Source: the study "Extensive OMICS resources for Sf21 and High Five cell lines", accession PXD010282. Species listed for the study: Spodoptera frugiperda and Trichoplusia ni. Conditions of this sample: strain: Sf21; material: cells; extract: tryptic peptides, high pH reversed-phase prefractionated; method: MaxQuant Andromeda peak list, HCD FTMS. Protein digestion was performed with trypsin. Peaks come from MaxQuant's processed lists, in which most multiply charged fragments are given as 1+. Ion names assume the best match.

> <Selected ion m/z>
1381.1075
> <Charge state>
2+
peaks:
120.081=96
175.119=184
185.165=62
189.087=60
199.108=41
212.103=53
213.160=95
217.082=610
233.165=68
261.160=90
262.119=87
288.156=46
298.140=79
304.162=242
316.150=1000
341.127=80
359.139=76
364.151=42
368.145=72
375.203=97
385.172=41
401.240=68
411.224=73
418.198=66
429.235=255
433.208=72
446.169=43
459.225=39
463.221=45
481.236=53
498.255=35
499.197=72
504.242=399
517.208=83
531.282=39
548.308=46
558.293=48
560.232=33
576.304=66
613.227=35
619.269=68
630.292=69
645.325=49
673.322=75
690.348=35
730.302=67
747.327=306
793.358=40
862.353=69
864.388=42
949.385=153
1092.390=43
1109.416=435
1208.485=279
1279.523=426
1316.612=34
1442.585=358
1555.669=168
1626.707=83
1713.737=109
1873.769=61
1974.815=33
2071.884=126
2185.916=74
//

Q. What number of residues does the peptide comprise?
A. It contains 24 residues.

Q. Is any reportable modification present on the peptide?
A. Yes, modified as follows: carbamidomethylation on C9 and carbamidomethylation on C16.

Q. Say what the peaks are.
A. 316.150 b3, 217.082 b2, 1109.416 y9, 1279.523 y11, 504.242 y4, 1442.585 y12, 747.327 y6, 1208.485 y10, 429.235 b4, 304.162 y2, 175.119 y1, 1555.669 y13, 949.385 y8, 2071.884 y18, 1713.737 y15, 375.203 LFN internal, 120.081 imm. F, 213.160 VL internal, 261.160 LF internal, 262.119 FN internal, 1626.707 y14, 517.208 PTC(cam)SA internal, 341.127 PTC(cam)-H2O internal, 298.140 b3-H2O, 359.139 PTC(cam) internal, 673.322 b6-NH3, 2185.916 y19, 411.224 b4-H2O, 433.208 y3, 630.292 PTC(cam)SAL internal, 862.353 y7, 233.165 LF-CO internal, 401.240 a4, 619.269 y5, 730.302 y6-NH3, 576.304 b5, 185.165 VL-CO internal, 1873.769 y16, 189.087 a2, 212.103 NP internal, 558.293 b5-H2O, 288.156 a3, 548.308 a5, 1092.390 y9-NH3, 446.169 PTC(cam)S internal, 199.108 PT internal, 690.348 b6, 1974.815 y17

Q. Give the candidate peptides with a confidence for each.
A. SEVLFNPTC(cam)SALYAVC(cam)SDQDAEER [99%]

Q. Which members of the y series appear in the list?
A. y1, y2, y3, y4, y5, y6, y7, y8, y9, y10, y11, y12, y13, y14, y15, y16, y17, y18 and y19.

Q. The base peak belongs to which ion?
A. m/z 316.150 is b3: the first 3 residues (SEV), charge 1+.